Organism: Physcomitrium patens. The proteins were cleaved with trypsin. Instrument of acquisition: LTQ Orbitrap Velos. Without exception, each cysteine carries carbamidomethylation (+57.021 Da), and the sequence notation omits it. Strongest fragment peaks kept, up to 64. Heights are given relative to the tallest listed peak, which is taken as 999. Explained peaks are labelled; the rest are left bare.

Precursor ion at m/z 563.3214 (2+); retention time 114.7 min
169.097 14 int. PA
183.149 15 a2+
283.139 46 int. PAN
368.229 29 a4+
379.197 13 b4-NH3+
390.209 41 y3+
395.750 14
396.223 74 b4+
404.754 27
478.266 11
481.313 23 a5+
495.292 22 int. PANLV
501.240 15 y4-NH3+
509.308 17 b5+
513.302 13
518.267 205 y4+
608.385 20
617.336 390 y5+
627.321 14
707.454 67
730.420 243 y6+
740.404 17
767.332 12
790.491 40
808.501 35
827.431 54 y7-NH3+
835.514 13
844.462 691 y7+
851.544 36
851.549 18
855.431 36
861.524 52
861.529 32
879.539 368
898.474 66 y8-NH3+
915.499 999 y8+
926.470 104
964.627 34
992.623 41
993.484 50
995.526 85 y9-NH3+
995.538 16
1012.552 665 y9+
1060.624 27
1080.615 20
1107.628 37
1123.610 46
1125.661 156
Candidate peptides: {"LPANLVQSQR": 0.99}
Molecular formula: C48H84N16O15 | Calculated monoisotopic mass: 1124.6302 Da | Precursor mass error: -1.7 ppm | Share of listed intensity explained: 73% | Protein match: 6-phosphogluconate dehydrogenase, decarboxylating (LOC112289741, A9U2X9) | Residues: 447-456 | Species: Physcomitrium patens